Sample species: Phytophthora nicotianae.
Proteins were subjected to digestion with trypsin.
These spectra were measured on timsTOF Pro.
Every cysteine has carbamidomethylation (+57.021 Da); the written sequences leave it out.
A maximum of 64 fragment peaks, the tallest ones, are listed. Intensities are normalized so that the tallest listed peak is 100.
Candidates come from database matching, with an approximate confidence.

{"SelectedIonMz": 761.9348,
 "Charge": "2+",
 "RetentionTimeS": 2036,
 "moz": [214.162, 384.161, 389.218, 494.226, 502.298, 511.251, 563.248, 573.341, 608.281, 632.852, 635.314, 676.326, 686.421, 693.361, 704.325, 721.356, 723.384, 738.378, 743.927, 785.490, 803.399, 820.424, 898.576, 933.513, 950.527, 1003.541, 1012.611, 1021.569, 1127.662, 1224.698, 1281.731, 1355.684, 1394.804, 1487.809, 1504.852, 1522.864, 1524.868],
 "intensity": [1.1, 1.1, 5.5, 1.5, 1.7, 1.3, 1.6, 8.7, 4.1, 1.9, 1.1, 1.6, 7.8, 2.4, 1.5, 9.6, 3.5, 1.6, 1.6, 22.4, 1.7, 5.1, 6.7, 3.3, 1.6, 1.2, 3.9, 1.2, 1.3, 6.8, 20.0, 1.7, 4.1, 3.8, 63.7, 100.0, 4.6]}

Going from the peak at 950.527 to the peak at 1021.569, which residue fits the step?
The residue matching the gap of 71.042 is alanine (A), residue mass 71.037.

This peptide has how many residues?
Its length is 15 residues.

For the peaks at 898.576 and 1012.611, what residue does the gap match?
The separation is 114.035, consistent with asparagine (N) at residue mass 114.043.

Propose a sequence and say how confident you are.
- QLGPDNIVIAIAGNK [99%]

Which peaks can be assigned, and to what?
{"389.218": "y4+", "494.226": "b5-NH3+", "502.298": "y5+", "511.251": "b5+", "573.341": "y6+", "632.852": "y13-NH3++", "686.421": "y7+", "721.356": "b7-NH3+", "738.378": "b7+", "785.490": "y8+", "820.424": "b8-NH3+", "898.576": "y9+", "933.513": "b9-NH3+", "950.527": "b9+", "1012.611": "y10+", "1021.569": "b10+", "1127.662": "y11+", "1224.698": "y12+", "1281.731": "y13+", "1394.804": "y14+", "1522.864": "parent+"}

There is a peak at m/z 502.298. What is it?
The ion y5+ gives the peak at m/z 502.298; it corresponds to the last 5 residues (IAGNK), charge 1+.

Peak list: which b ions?
b5, b7, b9 and b10.